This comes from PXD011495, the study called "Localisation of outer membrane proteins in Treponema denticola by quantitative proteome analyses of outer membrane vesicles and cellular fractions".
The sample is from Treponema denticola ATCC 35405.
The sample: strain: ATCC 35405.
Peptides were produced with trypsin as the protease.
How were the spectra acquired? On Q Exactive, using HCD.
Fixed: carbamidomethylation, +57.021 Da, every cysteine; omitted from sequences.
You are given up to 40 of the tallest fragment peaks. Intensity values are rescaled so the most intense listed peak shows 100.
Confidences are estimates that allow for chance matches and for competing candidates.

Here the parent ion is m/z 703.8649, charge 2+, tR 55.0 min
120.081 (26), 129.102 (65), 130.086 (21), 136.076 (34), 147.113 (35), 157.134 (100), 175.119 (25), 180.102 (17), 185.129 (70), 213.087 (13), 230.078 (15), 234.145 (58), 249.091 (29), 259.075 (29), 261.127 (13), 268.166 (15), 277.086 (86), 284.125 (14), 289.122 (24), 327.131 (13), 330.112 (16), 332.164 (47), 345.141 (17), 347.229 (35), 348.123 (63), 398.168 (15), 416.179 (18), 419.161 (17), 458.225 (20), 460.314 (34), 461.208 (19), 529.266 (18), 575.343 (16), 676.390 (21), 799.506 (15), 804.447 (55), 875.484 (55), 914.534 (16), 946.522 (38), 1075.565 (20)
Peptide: AIM[Oxidation]EAAGATDLLSK
Probability correct: 0.99
Other candidates: -
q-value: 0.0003
Protein: Small ribosomal subunit protein uS5 (rpsE, Q73PL5)
Location: 120-133
Observed mass: 1405.715 Da
Assignments:
m/z 129.102: y1-H2O
m/z 130.086: y1-NH3
m/z 147.113: y1
m/z 157.134: a2
m/z 185.129: b2
m/z 234.145: y2
m/z 249.091: internal-M[Oxidation]E-CO
m/z 259.075: internal-M[Oxidation]E-H2O
m/z 261.127: internal-IM[Oxidation]
m/z 268.166: b3-CH4SO
m/z 277.086: internal-M[Oxidation]E
m/z 330.112: internal-M[Oxidation]EA-H2O
m/z 332.164: b3
m/z 345.141: internal-GATD
m/z 347.229: y3
m/z 348.123: internal-M[Oxidation]EA
m/z 419.161: internal-M[Oxidation]EAA
m/z 460.314: y4
m/z 461.208: b4
m/z 575.343: y5
m/z 676.390: y6
m/z 804.447: y8
m/z 875.484: y9
m/z 946.522: y10
m/z 1075.565: y11